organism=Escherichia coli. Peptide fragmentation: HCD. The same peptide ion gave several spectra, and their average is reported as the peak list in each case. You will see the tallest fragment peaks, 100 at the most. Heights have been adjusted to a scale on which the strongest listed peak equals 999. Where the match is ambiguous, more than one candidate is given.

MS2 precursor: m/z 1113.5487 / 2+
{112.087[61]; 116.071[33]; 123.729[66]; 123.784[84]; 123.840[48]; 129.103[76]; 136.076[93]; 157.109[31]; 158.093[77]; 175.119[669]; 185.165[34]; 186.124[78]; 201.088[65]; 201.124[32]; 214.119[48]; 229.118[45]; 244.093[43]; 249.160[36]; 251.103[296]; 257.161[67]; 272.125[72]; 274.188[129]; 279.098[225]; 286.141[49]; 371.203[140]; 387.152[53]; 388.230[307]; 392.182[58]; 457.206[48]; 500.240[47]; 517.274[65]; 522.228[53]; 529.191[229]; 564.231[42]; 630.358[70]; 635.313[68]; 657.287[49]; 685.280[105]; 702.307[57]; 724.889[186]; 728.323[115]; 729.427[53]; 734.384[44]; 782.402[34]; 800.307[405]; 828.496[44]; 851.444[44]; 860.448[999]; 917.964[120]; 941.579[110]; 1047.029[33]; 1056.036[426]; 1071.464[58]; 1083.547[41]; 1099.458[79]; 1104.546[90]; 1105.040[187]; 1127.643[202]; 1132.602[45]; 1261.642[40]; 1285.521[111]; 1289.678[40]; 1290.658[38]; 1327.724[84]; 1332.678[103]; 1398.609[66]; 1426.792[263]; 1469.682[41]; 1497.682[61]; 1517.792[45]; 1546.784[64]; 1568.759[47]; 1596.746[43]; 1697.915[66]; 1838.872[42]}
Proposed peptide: DYLDGVDVAEGELVVLENVR with a sodium ion in place of a proton (+21.982 Da) (unlocalised) [very strong, 99%]
Organism: Escherichia coli
Marked peaks: y(1) 175.119, y(2) 274.188, y(3) 388.230, y(4) 517.274, y(5) 630.358, y(6) 729.427, y(7) 828.496, y(8) 941.579, y(10) 1127.643, y(12) 1327.724, y(13) 1426.792, y(16) 1697.915, y(17)^2 917.964, y(19)^2 1056.036, b(2) 279.098, b(3) 392.182, b(4) 529.191, b(6) 685.280, b(7) 800.307, b(10) 1099.458, b(12) 1285.521, b(13) 1398.609, b(14) 1497.682, b(15) 1596.746, b(17) 1838.872, y(1)-H2O 157.109, y(1)-NH3 158.093, y(2)-NH3 257.161, y(3)-NH3 371.203, y(19)-H2O^2 1047.029, a(2) 251.103, a(6) 657.287, a(10) 1071.464, a(14) 1469.682, a(15) 1568.759, precursor-H2O^2 1104.546, precursor-NH3^2 1105.040, internal-NV-CO 186.124, internal-AE 201.088, internal-NV 214.119, internal-EN 244.093, internal-GVD 272.125, internal-DVA 286.141, internal-AEGE 387.152, R-NH3 immonium 112.087, Y immonium 136.076